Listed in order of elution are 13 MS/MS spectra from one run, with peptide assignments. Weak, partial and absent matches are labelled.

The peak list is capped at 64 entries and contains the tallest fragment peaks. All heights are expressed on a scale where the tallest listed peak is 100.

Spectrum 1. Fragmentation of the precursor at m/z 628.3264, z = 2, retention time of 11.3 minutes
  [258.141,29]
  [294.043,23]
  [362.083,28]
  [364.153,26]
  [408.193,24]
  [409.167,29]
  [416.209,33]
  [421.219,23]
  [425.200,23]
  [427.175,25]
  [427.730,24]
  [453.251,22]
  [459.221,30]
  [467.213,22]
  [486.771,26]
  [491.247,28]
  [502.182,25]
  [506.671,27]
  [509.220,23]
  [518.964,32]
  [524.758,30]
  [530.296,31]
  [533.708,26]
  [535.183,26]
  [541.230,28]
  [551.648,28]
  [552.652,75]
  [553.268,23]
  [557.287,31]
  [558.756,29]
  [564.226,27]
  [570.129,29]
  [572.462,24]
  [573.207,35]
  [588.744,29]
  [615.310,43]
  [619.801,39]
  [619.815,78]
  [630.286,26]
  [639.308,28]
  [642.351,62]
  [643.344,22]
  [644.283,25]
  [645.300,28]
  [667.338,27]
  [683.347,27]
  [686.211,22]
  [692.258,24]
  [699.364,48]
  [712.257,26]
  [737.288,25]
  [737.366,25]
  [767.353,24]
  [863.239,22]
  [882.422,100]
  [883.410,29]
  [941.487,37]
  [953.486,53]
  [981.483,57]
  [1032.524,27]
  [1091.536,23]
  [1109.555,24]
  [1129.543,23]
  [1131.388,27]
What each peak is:
y2-NH3: 258.141
b4-NH3: 427.175
b10++: 491.247
b5: 557.287
parent-NH3++: 619.815
y6: 642.351
y7: 699.364
b9: 882.422
y9: 941.487
b10: 981.483
b11-H2O: 1091.536
b11: 1109.555
Best candidate: KGEELGPGNVQK
How sure: very strong
Theoretical neutral mass: 1254.6568 Da | Precursor error: -14.8 ppm | Explained intensity: 27% | Termini: one end was not made by the enzyme

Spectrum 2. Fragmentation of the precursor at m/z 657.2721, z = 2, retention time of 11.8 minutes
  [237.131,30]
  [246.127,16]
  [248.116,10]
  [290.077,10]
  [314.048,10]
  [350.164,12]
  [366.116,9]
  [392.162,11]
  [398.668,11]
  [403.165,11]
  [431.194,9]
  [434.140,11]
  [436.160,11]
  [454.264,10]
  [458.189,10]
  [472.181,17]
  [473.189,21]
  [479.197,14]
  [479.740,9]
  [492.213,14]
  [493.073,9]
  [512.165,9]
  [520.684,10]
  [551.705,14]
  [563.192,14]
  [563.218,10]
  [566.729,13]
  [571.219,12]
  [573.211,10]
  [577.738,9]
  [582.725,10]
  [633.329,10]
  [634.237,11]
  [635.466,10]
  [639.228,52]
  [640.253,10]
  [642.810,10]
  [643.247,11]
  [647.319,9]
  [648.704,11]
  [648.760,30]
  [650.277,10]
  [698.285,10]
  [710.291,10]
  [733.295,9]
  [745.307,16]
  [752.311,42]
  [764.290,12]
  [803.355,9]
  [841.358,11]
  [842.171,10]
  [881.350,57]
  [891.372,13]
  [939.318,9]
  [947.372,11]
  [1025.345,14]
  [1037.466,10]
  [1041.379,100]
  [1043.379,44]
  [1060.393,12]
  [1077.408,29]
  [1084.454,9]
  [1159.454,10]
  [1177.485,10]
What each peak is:
b2: 237.131
b3-H2O: 350.164
y3: 473.189
b10-NH3++: 571.219
parent-NH3++: 648.760
b7-NH3: 710.291
y6: 745.307
b8: 841.358
y9-NH3: 1060.393
y9: 1077.408
y10-NH3: 1159.454
Best candidate: HVMSNTGNWMH
How sure: very weak

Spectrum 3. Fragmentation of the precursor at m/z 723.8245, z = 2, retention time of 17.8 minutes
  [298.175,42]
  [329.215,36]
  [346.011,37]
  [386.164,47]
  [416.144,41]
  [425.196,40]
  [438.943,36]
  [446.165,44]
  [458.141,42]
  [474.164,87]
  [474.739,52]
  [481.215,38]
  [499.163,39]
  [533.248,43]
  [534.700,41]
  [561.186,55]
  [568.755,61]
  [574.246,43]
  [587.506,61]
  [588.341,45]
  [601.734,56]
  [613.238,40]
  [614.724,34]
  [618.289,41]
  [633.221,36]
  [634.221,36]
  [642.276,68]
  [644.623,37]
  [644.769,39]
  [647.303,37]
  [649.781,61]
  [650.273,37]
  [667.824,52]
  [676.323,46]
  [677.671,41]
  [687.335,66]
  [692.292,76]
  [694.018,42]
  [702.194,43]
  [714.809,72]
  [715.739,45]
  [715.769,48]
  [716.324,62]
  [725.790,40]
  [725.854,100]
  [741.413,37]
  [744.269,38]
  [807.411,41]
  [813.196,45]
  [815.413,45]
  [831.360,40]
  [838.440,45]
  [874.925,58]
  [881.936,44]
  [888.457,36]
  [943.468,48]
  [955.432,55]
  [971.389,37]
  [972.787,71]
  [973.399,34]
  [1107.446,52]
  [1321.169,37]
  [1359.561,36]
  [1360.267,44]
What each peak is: none made
Best candidate: no peptide assigned

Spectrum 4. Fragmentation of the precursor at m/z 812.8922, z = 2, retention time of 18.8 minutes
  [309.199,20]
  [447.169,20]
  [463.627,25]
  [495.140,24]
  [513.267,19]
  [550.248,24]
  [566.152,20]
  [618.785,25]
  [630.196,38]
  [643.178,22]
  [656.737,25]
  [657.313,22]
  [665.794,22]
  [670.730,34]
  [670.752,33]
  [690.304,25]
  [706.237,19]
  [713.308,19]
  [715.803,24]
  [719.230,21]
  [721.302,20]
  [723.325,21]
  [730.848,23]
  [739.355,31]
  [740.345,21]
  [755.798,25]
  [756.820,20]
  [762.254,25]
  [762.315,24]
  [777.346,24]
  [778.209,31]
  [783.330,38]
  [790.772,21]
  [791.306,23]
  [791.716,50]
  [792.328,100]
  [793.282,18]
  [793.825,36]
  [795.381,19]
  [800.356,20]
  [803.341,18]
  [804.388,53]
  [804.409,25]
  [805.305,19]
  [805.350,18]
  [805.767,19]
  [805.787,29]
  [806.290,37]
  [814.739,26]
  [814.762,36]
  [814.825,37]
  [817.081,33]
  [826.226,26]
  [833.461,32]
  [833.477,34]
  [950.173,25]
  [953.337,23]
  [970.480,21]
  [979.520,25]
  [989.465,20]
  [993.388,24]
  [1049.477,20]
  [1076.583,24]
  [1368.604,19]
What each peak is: none made
Best candidate: unidentified

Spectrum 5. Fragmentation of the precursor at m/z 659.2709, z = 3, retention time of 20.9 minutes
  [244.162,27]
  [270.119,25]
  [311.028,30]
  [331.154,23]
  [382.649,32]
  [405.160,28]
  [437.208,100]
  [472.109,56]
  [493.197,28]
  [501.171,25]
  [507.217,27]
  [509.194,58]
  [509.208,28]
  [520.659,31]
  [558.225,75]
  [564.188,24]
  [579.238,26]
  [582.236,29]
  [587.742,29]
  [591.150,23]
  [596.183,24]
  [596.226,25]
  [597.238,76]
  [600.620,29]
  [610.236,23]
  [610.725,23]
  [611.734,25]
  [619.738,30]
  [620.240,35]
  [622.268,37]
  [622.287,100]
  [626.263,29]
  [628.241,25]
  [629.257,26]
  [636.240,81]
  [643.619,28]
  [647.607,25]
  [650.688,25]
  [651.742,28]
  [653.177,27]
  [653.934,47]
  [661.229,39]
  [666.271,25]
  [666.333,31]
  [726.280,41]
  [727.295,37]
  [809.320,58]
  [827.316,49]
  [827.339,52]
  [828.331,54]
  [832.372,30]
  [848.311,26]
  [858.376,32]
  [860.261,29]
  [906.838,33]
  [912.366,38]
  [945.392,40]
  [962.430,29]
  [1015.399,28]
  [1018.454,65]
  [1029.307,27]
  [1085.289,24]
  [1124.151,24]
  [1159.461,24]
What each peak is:
b7-H2O++: 405.160
b4: 437.208
y4: 509.208
b5-H2O: 579.238
b5: 597.238
y5: 622.287
b6: 726.280
b7-H2O: 809.320
b7: 827.339
b17-NH3++: 906.838
b9: 1015.399
y10: 1018.454
Best candidate: HLDAC(cam)ETMGNAT(-h2o)AIC(cam)SDK
How sure: very weak

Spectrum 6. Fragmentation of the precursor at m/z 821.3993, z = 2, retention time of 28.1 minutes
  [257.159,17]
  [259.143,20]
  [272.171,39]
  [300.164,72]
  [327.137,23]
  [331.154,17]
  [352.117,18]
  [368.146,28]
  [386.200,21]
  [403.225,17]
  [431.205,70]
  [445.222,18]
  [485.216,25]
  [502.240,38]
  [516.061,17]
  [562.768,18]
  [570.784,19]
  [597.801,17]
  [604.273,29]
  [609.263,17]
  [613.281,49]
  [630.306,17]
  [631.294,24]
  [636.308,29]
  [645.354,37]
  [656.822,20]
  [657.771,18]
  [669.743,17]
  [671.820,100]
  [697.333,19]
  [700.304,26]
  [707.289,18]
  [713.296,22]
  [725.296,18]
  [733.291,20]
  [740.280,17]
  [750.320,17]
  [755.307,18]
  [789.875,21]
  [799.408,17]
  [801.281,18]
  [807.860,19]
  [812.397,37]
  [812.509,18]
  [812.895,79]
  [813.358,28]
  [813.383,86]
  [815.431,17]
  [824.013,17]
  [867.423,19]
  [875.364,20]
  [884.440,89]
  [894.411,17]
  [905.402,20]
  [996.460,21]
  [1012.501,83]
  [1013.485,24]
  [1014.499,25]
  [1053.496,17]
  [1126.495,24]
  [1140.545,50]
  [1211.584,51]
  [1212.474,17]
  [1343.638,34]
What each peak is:
y2-H2O: 257.159
a2: 272.171
b2: 300.164
y3-NH3: 386.200
y3: 403.225
b3: 431.205
b4: 502.240
y9++: 570.784
y10-NH3++: 597.801
b5-NH3: 613.281
b5: 630.306
y5: 645.354
y11++: 671.820
parent-H2O++: 812.397
parent-NH3++: 812.895
y7-NH3: 867.423
y7: 884.440
y8: 1012.501
b9: 1126.495
y9: 1140.545
y10: 1211.584
Best candidate: WLMAQQQQ(-nh3)ELQQK
How sure: weak
Next best: WLMAQQQ(-nh3)QELQQK [very weak]

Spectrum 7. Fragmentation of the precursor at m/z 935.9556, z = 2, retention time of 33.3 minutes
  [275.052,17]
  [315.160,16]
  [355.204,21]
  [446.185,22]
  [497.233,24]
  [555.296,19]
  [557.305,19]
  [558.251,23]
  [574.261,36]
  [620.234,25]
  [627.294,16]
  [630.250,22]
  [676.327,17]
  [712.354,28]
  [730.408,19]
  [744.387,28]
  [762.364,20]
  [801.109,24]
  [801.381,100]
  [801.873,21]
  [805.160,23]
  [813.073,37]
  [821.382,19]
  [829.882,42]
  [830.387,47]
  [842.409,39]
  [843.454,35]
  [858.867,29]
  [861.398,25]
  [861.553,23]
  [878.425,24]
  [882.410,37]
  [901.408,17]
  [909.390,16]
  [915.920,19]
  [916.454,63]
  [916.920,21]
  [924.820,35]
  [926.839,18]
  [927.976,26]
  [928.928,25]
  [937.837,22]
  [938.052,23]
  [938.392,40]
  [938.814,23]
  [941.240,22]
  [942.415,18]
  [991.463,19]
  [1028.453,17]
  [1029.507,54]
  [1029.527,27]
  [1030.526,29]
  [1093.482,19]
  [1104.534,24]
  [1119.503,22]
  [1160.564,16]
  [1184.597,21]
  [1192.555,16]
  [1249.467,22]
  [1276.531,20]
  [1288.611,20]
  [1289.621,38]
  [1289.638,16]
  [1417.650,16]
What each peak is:
int. PSEQMG: 630.250
y8: 744.387
y16++: 801.381
y17-NH3++: 821.382
y17++: 829.882
y17++ 13C: 830.387
b8: 842.409
y9: 843.454
b10: 1028.453
y11: 1029.527
y11 13C: 1030.526
y12: 1160.564
y13: 1288.611
y14: 1417.650
Best candidate: VLGPSEQMGQ(deam)VTSGPAVGR
How sure: strong
Theoretical neutral mass: 1869.9255 Da | Precursor error: -15.4 ppm | Explained intensity: 27%

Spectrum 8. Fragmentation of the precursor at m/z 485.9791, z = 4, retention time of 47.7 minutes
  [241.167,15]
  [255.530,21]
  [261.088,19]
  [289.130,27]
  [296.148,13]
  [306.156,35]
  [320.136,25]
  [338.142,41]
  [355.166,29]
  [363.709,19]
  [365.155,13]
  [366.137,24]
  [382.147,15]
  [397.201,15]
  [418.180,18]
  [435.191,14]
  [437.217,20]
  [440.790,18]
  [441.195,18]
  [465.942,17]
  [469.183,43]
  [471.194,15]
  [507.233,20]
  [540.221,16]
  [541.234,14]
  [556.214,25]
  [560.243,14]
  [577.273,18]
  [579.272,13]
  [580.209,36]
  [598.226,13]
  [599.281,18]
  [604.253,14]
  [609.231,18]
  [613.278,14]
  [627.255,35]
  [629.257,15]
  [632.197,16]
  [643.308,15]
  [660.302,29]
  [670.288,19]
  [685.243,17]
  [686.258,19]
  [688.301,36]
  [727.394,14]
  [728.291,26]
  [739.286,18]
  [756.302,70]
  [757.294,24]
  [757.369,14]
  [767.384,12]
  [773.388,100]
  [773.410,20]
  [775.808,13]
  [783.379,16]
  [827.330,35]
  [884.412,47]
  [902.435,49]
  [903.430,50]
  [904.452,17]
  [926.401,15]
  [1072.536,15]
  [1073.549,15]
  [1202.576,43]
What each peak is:
y2-NH3: 289.130
y2: 306.156
int. AHE: 338.142
y3-NH3: 418.180
b8++: 435.191
int. EMAH: 469.183
y5-NH3: 560.243
y5: 577.273
y6: 660.302
y7: 773.388
y8-H2O: 884.412
y8: 902.435
y8 13C: 903.430
y10: 1072.536
Best candidate: IASEMAHEAVELT(-h2o)AAEMR
How sure: weak

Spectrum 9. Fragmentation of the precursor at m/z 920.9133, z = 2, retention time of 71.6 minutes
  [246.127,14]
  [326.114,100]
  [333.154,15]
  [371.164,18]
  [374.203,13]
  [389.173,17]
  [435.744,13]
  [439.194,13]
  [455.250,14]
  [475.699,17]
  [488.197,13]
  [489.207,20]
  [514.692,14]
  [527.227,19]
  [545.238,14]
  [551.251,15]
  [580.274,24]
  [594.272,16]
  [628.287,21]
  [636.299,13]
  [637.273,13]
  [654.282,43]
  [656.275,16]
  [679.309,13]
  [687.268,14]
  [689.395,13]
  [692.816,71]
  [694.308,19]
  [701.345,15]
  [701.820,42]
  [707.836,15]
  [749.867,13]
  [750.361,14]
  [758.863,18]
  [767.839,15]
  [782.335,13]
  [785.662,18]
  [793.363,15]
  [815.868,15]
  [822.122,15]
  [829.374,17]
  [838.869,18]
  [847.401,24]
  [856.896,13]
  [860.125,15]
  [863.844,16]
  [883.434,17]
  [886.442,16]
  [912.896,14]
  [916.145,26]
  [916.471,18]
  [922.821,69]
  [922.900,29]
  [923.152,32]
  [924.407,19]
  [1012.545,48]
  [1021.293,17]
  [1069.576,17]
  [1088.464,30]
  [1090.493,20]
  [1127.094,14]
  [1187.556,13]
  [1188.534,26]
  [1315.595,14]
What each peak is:
y2: 326.114
y3: 439.194
b9++: 488.197
int. QSIC(cam): 489.207
b11++: 594.272
y5-NH3: 637.273
y5: 654.282
b13-H2O++: 692.816
b13++: 701.820
b15-H2O++: 829.374
b10: 1088.464
b11: 1187.556
b12: 1315.595
Best candidate: TDTAMHFGNLVQSIC(cam)F
How sure: moderate

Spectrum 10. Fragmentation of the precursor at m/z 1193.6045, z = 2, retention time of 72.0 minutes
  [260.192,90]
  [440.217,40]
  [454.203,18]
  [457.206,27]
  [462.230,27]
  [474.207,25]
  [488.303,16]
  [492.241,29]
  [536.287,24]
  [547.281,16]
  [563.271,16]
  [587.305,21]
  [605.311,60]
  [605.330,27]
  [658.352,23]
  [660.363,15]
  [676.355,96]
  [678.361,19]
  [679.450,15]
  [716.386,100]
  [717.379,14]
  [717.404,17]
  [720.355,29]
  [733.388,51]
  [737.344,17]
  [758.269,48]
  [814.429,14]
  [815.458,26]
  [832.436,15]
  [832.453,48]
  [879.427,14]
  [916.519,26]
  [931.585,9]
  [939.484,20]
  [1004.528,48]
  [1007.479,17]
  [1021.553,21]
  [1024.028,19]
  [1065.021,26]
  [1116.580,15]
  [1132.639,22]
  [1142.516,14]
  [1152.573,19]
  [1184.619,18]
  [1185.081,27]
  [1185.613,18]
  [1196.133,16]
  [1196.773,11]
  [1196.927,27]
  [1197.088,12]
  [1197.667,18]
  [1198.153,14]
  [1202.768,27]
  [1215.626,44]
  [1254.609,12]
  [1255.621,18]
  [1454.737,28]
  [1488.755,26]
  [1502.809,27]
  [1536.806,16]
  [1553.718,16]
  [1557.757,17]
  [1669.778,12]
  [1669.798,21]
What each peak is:
y2: 260.192
int. PMEV: 457.206
y4: 488.303
b5: 492.241
b6-H2O: 587.305
b6: 605.330
b7-H2O: 658.352
b7: 676.355
y6: 716.386
b8: 733.388
b9-H2O: 814.429
b9: 832.453
b11: 1004.528
y9: 1152.573
parent-NH3++: 1184.619
b13-H2O: 1215.626
b15-H2O: 1488.755
b16: 1669.798
Best candidate: FISGSLAGVTAQTC(cam)IYPMEVLK at M+1
How sure: moderate

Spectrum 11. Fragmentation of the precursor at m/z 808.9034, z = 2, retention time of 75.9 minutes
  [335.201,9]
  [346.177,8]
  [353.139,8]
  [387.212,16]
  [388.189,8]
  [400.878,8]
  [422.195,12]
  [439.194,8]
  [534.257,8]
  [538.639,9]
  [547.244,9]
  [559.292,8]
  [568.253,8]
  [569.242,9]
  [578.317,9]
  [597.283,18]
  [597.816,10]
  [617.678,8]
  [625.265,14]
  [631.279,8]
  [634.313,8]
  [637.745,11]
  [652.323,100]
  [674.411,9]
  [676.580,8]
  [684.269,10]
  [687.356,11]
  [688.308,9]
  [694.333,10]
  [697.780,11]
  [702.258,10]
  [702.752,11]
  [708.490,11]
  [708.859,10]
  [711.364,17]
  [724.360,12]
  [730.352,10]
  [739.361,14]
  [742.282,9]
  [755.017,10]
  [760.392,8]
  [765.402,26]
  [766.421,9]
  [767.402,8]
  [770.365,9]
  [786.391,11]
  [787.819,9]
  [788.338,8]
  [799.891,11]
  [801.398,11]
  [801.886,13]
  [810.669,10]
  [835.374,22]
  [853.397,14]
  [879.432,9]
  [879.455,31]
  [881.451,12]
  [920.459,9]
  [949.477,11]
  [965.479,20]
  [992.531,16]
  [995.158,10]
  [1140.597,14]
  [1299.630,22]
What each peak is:
int. FC(cam)FL: 568.253
a5: 597.283
b5: 625.265
y6-H2O: 634.313
y6: 652.323
y7: 765.402
parent-H2O++: 799.891
b7-NH3: 835.374
y8: 879.455
b8: 965.479
y9: 992.531
y11: 1299.630
Best candidate: LGFC(cam)FLNLPSSFSK
How sure: strong
Theoretical neutral mass: 1615.8069 Da | Precursor error: -9.0 ppm | Explained intensity: 36% | Termini: one end was not made by the enzyme

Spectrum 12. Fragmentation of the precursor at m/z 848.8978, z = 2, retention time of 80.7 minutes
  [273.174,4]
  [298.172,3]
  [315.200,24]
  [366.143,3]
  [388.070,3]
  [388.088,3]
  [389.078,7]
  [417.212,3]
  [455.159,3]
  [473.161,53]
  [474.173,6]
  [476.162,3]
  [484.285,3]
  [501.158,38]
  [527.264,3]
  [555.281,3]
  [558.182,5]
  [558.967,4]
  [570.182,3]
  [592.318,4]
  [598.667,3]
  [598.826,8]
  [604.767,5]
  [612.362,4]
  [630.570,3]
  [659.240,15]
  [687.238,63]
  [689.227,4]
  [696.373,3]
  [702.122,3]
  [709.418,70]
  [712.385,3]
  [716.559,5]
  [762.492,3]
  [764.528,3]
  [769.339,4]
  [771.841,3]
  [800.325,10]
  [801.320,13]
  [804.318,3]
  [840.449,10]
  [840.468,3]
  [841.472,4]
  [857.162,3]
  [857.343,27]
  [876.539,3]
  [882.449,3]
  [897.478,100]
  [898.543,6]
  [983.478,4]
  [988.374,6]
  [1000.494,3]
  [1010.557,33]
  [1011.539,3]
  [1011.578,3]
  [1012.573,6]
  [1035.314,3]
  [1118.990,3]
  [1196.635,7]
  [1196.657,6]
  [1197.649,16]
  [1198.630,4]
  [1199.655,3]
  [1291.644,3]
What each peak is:
y3-NH3: 298.172
y3: 315.200
b3: 388.088
b4: 501.158
y11++: 598.826
y6: 612.362
a5: 659.240
b5: 687.238
y7: 709.418
b6: 800.325
y8: 840.468
b7: 857.343
y9: 897.478
b8: 988.374
y10: 1010.557
y11: 1196.657
Best candidate: C(pyrocam)EDIWLGMPSPIPAK
How sure: moderate

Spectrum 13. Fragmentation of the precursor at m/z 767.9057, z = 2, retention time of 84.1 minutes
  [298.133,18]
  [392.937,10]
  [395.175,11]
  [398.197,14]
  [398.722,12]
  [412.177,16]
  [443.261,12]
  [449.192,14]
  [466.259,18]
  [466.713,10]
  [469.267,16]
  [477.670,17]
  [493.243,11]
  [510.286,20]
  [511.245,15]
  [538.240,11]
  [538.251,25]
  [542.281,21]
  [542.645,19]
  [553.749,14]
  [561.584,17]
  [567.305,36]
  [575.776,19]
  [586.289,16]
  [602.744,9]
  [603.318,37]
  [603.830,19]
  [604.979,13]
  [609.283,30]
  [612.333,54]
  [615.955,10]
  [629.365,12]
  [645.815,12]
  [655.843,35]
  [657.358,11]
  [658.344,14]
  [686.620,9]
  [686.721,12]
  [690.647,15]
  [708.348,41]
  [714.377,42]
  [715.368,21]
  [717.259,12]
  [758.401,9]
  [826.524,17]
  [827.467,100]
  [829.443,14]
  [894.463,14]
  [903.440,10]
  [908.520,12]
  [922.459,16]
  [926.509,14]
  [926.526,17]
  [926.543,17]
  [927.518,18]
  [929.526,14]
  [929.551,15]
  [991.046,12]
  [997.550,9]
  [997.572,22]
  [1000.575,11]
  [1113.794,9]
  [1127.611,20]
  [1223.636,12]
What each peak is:
y4: 466.259
int. PEAVL: 510.286
b5: 538.251
y5: 567.305
y11-H2O++: 603.318
y11-NH3++: 603.830
b6: 609.283
y11++: 612.333
y12++: 655.843
int. PEAVLF: 657.358
b7: 708.348
y6: 714.377
y7: 827.467
y8-H2O: 908.520
y8: 926.543
y9: 997.572
y11: 1223.636
Best candidate: (pyro)-ELSPEAVLFTYVGK
How sure: moderate

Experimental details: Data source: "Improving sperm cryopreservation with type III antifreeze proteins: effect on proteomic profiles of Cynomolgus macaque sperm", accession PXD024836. Recorded for this sample: organism: Macaca fascicularis; material: sperm. The digestion used trypsin. Mass spectrometer used: timsTOF Pro.